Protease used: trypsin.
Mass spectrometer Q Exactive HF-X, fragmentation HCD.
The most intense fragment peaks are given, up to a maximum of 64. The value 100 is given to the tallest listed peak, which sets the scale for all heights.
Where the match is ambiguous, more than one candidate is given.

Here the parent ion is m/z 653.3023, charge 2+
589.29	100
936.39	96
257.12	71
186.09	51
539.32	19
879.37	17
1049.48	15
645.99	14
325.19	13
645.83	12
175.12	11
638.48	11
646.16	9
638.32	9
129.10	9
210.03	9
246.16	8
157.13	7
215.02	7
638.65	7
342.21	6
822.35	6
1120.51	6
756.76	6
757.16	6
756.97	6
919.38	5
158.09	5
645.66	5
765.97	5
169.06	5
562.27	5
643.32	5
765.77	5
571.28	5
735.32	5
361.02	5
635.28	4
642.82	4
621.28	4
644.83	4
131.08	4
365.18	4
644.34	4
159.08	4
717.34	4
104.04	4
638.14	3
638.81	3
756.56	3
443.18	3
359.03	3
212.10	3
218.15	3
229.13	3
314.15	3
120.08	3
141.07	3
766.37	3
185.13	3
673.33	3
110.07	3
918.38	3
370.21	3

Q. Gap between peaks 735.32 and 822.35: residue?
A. Observed 87.03, residue mass 87.03, matched to serine (S).

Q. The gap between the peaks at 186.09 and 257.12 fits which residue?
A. The spacing comes out at 71.03. That corresponds to alanine (A), residue mass 71.04.

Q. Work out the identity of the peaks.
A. 175.12 y1 +R | 621.28 y5 | 735.32 y6 +N | 822.35 y7 +S | 879.37 y8 +G | 936.39 y9 +G | 1049.48 y10 +I | 1120.51 y11 +A | 186.09 b2 +AN | 257.12 b3 +A | 370.21 b4 +I | 571.28 b7 +GGS | 918.38 y9-H2O | 919.38 y9-NH3 | 169.06 b2-NH3 | 158.09 a2 | 229.13 a3 | 342.21 a4 | 157.13 int. AI-CO | 185.13 int. AI

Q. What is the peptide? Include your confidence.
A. ANAIGGSNSNNMR, probability 0.99

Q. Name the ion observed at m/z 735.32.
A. The signal at m/z 735.32 is annotated y6: the last 6 residues (NSNNMR), charge 1+.

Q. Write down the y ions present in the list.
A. y1, y5, y6, y7, y8, y9, y10 and y11.

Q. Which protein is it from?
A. Proteasome subunit alpha type (Esi_0003_0161, D7FW08), residues 160 to 172.